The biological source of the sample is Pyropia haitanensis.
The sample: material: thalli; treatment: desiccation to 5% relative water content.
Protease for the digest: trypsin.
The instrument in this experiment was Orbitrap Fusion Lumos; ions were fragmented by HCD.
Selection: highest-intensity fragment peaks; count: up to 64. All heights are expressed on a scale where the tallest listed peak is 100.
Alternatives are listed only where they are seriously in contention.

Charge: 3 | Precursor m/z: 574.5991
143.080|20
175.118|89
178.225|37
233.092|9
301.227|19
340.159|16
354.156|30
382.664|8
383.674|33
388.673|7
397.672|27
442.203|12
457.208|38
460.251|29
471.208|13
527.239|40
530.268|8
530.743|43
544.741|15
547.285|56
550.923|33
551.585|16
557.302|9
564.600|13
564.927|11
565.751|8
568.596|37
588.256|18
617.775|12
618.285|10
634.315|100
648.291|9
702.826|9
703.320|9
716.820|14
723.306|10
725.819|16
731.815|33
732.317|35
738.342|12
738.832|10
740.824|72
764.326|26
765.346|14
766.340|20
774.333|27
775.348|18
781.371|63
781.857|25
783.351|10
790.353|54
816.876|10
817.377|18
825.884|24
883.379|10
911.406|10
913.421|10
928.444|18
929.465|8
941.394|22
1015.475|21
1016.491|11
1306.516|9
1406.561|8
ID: AAVGQIESFFSSGLDR, carrying a calcium ion in place of two protons (+37.947 Da) at an undetermined site (prob. 90%)
Protein: Allophycocyanin beta 18 subunit (apcF, M9PQW0)
Position in protein: 22-37
Precursor neutral mass: 1720.775 Da
Fragment matches:
143.080|20 = b2
175.118|89 = y1
178.225|37 = unassigned
233.092|9 = unassigned
301.227|19 = unassigned
340.159|16 = unassigned
354.156|30 = unassigned
382.664|8 = unassigned
383.674|33 = unassigned
388.673|7 = unassigned
397.672|27 = unassigned
442.203|12 = unassigned
457.208|38 = unassigned
460.251|29 = y4
471.208|13 = unassigned
527.239|40 = y14(3+)
530.268|8 = unassigned
530.743|43 = unassigned
544.741|15 = unassigned
547.285|56 = y5
550.923|33 = unassigned
551.585|16 = unassigned
557.302|9 = unassigned
564.600|13 = unassigned
564.927|11 = unassigned
565.751|8 = unassigned
568.596|37 = precursor-H2O(3+)
588.256|18 = unassigned
617.775|12 = unassigned
618.285|10 = unassigned
634.315|100 = y6
648.291|9 = y11(2+)
702.826|9 = unassigned
703.320|9 = y12-H2O(2+)
716.820|14 = unassigned
723.306|10 = unassigned
725.819|16 = unassigned
731.815|33 = y13-H2O(2+)
732.317|35 = y13-NH3(2+)
738.342|12 = unassigned
738.832|10 = unassigned
740.824|72 = y13(2+)
764.326|26 = unassigned
765.346|14 = unassigned
766.340|20 = unassigned
774.333|27 = unassigned
775.348|18 = unassigned
781.371|63 = y7
781.857|25 = y14-NH3(2+)
783.351|10 = unassigned
790.353|54 = y14(2+)
816.876|10 = y15-H2O(2+)
817.377|18 = y15-NH3(2+)
825.884|24 = y15(2+)
883.379|10 = unassigned
911.406|10 = unassigned
913.421|10 = unassigned
928.444|18 = y8
929.465|8 = unassigned
941.394|22 = b9
1015.475|21 = y9
1016.491|11 = unassigned
1306.516|9 = unassigned
1406.561|8 = unassigned